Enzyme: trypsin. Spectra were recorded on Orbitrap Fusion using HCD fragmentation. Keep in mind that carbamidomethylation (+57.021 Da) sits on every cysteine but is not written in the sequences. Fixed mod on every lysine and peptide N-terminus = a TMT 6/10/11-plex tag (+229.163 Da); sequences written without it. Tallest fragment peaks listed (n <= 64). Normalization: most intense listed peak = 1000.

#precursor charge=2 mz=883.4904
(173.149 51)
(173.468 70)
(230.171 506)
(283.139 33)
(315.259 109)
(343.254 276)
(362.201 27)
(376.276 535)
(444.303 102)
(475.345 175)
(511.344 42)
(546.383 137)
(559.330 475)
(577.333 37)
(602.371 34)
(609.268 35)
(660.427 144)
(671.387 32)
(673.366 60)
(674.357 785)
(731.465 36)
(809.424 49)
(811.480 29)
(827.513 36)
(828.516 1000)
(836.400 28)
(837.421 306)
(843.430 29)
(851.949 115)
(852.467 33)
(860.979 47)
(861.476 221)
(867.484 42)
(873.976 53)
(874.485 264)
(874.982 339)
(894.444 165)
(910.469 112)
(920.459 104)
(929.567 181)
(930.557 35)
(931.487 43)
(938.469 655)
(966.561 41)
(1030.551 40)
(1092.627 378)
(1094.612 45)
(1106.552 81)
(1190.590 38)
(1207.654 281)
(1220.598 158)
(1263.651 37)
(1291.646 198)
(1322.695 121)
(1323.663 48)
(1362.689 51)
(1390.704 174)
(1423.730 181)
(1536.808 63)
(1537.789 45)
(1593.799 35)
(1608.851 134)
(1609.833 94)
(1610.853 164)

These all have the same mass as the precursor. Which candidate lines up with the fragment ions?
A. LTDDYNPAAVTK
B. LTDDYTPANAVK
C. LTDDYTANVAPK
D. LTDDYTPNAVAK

The peptide is LTDDYTPANAVK (B).

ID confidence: 0.99
Ions assigned: whole tag (230.17), PAN internal (283.14), a(1) (315.26), b(1) (343.25), y(1) (376.28), b(2) (444.30), y(2) (475.35), y(3) (546.38), b(3) (559.33), y(4) (660.43), b(4) (674.36), y(5) (731.47), a(5) (809.42), y(6) (828.52), b(5) (837.42), precursor-H2O^2 (874.49), precursor-NH3^2 (874.98), a(6) (910.47), b(6)-H2O (920.46), y(7) (929.57), b(6) (938.47), y(8) (1092.63), b(8) (1106.55), y(9) (1207.65), b(9) (1220.60), a(10) (1263.65), b(10) (1291.65), b(11) (1390.70), y(11) (1423.73)